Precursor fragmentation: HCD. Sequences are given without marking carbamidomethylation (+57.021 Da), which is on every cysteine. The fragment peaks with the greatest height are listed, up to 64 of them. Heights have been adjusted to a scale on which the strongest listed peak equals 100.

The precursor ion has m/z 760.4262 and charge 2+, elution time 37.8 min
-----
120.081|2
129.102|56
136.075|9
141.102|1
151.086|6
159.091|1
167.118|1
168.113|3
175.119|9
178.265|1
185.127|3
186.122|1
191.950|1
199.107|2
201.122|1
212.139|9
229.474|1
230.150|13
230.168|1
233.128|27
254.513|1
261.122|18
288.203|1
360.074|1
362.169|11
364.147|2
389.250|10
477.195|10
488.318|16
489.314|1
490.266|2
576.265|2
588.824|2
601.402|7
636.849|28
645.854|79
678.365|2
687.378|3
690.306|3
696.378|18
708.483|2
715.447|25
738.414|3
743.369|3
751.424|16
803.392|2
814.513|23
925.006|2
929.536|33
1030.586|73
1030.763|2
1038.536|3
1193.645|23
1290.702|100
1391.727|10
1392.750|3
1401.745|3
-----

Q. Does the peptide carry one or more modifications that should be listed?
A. The answer is no.

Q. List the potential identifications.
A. {"KTPYTDVNIVTIR": "99%"}

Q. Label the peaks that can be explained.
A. 136.075 = imm Y, 175.119 = y1, 199.107 = int. TP, 201.122 = int. VT, 212.139 = b2-H2O, 230.150 = b2, 233.128 = int. PY-CO, 261.122 = int. PY, 288.203 = y2, 362.169 = int. TPY, 389.250 = y3, 477.195 = int. PYTD, 488.318 = y4, 490.266 = b4, 576.265 = int. PYTDV, 601.402 = y5, 636.849 = y11-H2O++, 645.854 = y11++, 687.378 = y12-H2O++, 690.306 = int. PYTDVN, 696.378 = y12++, 715.447 = y6, 751.424 = parent-H2O++, 814.513 = y7, 929.536 = y8, 1030.586 = y9, 1193.645 = y10, 1290.702 = y11

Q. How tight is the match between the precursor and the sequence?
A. Against the calculated m/z of 760.4276, the error is -1.8 ppm.

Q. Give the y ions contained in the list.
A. y1, y2, y3, y4, y5, y6, y7, y8, y9, y10, y11 and y12.